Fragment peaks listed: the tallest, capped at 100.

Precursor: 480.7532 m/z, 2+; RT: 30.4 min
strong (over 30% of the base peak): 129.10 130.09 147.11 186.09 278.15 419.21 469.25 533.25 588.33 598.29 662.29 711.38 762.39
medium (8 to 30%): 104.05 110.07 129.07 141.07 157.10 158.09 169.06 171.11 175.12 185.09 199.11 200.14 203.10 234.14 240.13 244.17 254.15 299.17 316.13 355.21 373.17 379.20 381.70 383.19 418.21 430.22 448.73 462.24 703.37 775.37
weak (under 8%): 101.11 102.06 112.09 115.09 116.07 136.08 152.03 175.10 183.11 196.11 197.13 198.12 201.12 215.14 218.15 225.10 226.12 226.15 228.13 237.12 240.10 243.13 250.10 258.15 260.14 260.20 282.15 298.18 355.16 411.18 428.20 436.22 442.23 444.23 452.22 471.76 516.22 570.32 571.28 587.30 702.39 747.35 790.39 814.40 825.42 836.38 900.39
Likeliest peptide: KEDSEKPK (confidence 90%)
Mods: none; Molecular formula: C40H69N11O16; Calculated mass: 959.4924 Da; Error: -0.5 ppm; Residues whose order the peaks leave open: K1-E2, S4-K6
Matched peaks: a1 = 101.11, E immonium = 102.06, y1-H2O = 129.10, y1-NH3 = 130.09, y1 = 147.11, y2-H2O = 226.15, b2-H2O = 240.13, y2 = 244.17, b2 = 258.15, b3-H2O = 355.16, b3 = 373.17, y5-H2O = 570.32, y5 = 588.33, y6 = 703.37, b7 = 814.40

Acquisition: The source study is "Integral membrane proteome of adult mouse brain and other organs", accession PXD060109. Sample: Mus musculus. Recorded for this sample: genotype: wild type; material: forebrain; extract: integral membrane fraction (carbonate-extracted); time: adult. Cleavage enzyme: trypsin.